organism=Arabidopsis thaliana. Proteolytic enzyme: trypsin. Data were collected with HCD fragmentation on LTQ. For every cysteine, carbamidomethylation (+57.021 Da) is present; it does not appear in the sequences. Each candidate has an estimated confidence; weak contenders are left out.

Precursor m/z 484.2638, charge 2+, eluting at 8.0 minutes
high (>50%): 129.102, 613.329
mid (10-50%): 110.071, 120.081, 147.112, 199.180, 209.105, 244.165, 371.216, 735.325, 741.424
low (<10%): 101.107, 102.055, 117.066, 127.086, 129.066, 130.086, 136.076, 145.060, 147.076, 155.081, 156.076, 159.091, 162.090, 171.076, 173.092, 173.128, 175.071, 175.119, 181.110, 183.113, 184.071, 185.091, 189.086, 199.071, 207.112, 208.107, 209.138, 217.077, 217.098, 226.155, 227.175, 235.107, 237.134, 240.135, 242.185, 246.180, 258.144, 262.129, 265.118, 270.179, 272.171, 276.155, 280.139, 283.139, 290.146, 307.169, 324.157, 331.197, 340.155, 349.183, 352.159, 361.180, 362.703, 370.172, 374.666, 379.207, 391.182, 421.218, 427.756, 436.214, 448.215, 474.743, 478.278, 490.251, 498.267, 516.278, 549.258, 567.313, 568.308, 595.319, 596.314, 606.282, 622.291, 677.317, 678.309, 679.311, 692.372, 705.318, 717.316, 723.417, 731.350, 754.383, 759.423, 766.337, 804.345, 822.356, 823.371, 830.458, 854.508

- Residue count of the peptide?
  Number of residues: 9.

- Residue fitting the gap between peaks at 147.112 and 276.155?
  Spacing 129.043 -> glutamate (E), residue mass 129.043.

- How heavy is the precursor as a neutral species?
  The expression (m/z − 1.00728) × 2 evaluates to 966.513 Da.

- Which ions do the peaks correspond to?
  y1	147.112
y2	276.155
y3	391.182
y4	490.251
y7	759.423
y8	830.458
b2	209.105
b3	280.139
b4	379.207
b5	478.278
b7	692.372
y1-18	129.102
y1-17	130.086
y2-18	258.144
b3-18	262.129
a2	181.110
int(AVV)	270.179
imm K	101.107
imm E	102.055
imm H	110.071

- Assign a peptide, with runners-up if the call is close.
  HAAVVVDEK - 0.99
Looks chimeric with: FSEGTSADR/2 at m/z 485.22, with y1 175.119, b2 235.107, y2 290.146, y3 361.180, y4 448.215, y5 549.258, y6 606.282, y7 735.325, y8 822.356